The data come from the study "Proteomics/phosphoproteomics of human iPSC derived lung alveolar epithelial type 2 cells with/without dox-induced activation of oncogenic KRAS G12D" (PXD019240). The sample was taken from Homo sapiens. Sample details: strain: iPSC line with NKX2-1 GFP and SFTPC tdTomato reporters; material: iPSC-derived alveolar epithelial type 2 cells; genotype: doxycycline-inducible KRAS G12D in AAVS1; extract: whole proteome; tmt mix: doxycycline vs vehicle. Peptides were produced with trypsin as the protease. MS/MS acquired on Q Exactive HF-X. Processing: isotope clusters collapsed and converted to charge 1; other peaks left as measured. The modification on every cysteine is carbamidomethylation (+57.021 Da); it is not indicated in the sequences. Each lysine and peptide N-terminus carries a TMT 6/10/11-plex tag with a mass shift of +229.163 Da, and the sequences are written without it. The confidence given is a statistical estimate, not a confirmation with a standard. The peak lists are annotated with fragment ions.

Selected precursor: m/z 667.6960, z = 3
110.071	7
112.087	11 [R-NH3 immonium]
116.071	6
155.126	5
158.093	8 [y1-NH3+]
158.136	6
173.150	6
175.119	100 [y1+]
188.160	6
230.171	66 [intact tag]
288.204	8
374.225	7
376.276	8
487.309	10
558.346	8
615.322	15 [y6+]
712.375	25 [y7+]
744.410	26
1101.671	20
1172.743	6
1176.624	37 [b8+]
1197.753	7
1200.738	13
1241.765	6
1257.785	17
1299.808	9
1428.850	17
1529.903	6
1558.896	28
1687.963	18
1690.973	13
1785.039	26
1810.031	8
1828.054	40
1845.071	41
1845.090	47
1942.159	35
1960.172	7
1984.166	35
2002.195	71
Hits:
- RFETANLDIPPANASR - strong, 90%
Chemical formula: C84[13C]4H142N25[15N]O27
Monoisotopic mass: 2000.0642 Da
Explained intensity: 31%
Taxon: Homo sapiens
Observed mass: 2000.066 Da
Order taken from the database: R1-D8, P11-S15